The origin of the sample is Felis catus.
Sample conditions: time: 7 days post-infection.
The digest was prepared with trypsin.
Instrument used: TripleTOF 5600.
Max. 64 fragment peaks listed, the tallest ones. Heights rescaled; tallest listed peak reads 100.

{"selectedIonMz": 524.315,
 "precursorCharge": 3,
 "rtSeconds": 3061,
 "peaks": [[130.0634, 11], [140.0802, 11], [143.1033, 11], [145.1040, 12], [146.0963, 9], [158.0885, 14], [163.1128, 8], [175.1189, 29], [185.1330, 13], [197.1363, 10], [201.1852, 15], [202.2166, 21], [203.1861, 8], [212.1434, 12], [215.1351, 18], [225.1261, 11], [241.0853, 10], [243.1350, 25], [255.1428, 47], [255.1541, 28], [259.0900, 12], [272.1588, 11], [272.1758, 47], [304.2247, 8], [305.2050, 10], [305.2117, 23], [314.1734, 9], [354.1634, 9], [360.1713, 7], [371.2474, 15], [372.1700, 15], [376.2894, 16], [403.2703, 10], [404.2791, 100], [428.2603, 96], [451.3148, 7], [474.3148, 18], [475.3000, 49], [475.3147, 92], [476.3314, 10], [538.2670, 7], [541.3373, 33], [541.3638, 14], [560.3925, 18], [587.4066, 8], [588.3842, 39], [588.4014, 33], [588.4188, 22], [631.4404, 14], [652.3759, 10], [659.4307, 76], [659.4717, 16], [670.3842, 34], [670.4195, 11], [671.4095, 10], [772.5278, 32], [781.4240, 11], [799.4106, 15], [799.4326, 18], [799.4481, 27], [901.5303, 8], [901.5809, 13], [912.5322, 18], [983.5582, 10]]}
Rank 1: [iTRAQ8plex]-VALALEELGVPR [almost certain]
Molecular formula: C64[13C]7H123N18[15N]O20
Calculated monoisotopic mass: 1569.9397 Da
Matched intensity: 59%
Backbone bonds with an ion: 11 of 11
Protein match: RAS protein activator like 3 (RASAL3, A0ABI8A164)
Residues: 384-395
Protein's organism: Felis catus
Residues the ladder does not order: none
Marked peaks: y1 175.1189 | int. LE 243.1350 | y2-NH3 255.1428 | int. EE 259.0900 | y2 272.1758 | whole tag 305.2117 | int. ALE 314.1734 | y3 371.2474 | a1 376.2894 | b1 404.2791 | y4 428.2603 | b2 475.3147 | y5 541.3373 | b3 588.4014 | a4 631.4404 | y6-H2O 652.3759 | b4 659.4307 | y6 670.3842 | b5 772.5278 | y7-H2O 781.4240 | y7 799.4326 | b6 901.5809 | y8 912.5322 | y9 983.5582